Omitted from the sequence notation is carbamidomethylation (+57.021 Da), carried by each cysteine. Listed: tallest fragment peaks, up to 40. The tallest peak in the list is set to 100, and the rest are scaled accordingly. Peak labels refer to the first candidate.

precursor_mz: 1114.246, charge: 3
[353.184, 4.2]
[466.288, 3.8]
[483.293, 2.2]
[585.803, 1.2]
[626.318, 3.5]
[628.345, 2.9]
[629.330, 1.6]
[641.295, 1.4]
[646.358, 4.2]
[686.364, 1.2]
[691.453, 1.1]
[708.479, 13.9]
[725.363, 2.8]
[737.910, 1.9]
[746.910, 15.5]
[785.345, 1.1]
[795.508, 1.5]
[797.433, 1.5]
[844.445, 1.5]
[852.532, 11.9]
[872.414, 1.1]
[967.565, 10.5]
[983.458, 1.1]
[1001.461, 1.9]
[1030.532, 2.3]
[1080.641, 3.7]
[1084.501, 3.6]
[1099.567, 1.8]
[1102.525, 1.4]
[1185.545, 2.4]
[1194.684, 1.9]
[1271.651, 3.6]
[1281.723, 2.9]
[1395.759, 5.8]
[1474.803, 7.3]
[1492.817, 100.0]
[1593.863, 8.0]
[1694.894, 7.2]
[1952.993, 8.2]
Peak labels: 353.184 is b3-NH3+ | 483.293 is b4+ | 628.345 is b5-H2O+ | 629.330 is b5-NH3+ | 646.358 is b5+ | 691.453 is y6-NH3+ | 708.479 is y6+ | 737.910 is y15-H2O++ | 746.910 is y15++ | 795.508 is y7+ | 797.433 is y16++ | 852.532 is y8+ | 967.565 is y9+ | 1030.532 is b8+ | 1080.641 is y10+ | 1099.567 is b9-H2O+ | 1194.684 is y11+ | 1271.651 is b11-H2O+ | 1281.723 is y12+ | 1395.759 is y14+ | 1474.803 is y15-H2O+ | 1492.817 is y15+ | 1593.863 is y16+ | 1694.894 is y17+ | 1952.993 is y19+
Suggested sequence: QQLLYPTWSATVEETTPGGSNIDGSPPLLIR
Reliability: confident, 99%
Close rivals: n/a
Modifications: none
Calculated mass: 3339.6987 Da
Matched intensity: 89%
Bonds covered: 15 of 30
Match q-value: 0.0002
Precursor neutral mass: 3339.716 Da

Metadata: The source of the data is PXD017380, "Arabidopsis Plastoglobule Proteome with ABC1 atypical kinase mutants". Sample source (organism): Arabidopsis thaliana. Experimental condition: strain: Col-0; time: 2.5 weeks growth; medium: soil, 16 hour photoperiod. The digest was prepared with trypsin. The mass spectrometer was Q Exactive.